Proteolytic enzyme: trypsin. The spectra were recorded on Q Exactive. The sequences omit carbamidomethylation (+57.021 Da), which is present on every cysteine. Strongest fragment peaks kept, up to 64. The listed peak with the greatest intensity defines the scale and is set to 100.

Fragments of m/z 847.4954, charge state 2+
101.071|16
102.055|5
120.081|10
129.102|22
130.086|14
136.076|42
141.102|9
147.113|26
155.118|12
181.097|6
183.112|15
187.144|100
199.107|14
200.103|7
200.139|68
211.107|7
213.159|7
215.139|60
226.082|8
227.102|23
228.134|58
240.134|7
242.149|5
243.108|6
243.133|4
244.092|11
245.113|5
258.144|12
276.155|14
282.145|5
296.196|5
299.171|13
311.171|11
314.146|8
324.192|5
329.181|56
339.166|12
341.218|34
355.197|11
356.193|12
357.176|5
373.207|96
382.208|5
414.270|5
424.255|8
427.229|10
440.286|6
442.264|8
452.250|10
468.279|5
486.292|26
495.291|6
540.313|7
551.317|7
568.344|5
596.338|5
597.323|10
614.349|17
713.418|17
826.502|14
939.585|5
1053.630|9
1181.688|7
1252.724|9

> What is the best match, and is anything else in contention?
* TLNLAQNLLVQLPEK - high, 99%

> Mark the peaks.
m/z 101.071: immonium Q
m/z 102.055: immonium E
m/z 129.102: y1-H2O
m/z 130.086: y1-NH3
m/z 147.113: y1
m/z 187.144: a2
m/z 199.107: int(PE-CO)
m/z 200.103: int(AQ)
m/z 200.139: int(LN-CO)
m/z 213.159: int(LV)
m/z 215.139: b2
m/z 227.102: int(PE)
m/z 228.134: int(LN)
m/z 242.149: int(QL)
m/z 243.108: int(QN)
m/z 258.144: y2-H2O
m/z 276.155: y2
m/z 299.171: int(NLA)
m/z 311.171: b3-H2O
m/z 314.146: int(AQN)
m/z 329.181: b3
m/z 341.218: int(LNL)
m/z 355.197: y3-H2O
m/z 356.193: int(QNL)
m/z 373.207: y3
m/z 414.270: a4
m/z 424.255: b4-H2O
m/z 427.229: int(NLAQ)
m/z 440.286: int(NLLV)
m/z 442.264: b4
m/z 468.279: y4-H2O
m/z 486.292: y4
m/z 495.291: b5-H2O
m/z 596.338: y5-H2O
m/z 597.323: y5-NH3
m/z 614.349: y5
m/z 713.418: y6
m/z 826.502: y7
m/z 939.585: y8
m/z 1053.630: y9
m/z 1181.688: y10
m/z 1252.724: y11